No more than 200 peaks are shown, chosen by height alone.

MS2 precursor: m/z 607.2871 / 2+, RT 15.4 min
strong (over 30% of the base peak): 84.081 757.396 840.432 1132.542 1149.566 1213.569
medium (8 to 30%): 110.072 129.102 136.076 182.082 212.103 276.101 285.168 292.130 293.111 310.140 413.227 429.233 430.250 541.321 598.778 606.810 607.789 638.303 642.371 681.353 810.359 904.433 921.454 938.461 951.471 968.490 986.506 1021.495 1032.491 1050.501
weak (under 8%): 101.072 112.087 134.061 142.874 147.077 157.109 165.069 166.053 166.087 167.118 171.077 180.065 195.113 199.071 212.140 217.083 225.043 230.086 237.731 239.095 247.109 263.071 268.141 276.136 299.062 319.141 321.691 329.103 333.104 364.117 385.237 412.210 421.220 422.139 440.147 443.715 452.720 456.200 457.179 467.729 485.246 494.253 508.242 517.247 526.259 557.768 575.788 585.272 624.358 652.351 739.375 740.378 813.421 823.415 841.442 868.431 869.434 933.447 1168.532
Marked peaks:
182.082	y1
310.140	y2
457.179	y3
285.168	b2
413.227	b3
541.321	b4
642.371	b5
321.691	b5++
757.396	b6
904.433	b7
452.720	b7++
1032.491	b8
292.130	y2-H2O
293.111	y2-NH3
440.147	y3-NH3
456.200	y7-H2O++
268.141	b2-NH3
624.358	b5-H2O
840.432	b7-CH4SO
443.715	b7-H2O++
968.490	b8-CH4SO
598.778	precursor-NH3++
1213.569	precursor
364.117	int. TDM(ox)
84.081	immonium K-NH3
101.072	immonium Q
112.087	immonium R-NH3
136.076	immonium Y
841.442	b7-CH4SO iso1
Rank 1: RQQKTDM(ox)QY (prob. 99%)
Mass error: +3.2 ppm
Backbone bonds with an ion: 7 of 8
Source protein: DnaJ homolog subfamily B member 14 (DNAJB14, Q8TBM8)
Location: 336-344
Order taken from the database: R1-Q2

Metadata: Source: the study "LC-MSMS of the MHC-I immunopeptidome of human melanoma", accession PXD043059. The material is from Homo sapiens. Recorded for this sample: extract: MHC class I immunoprecipitated peptides. The samples were not digested with a protease. Instrument used: orbitrap.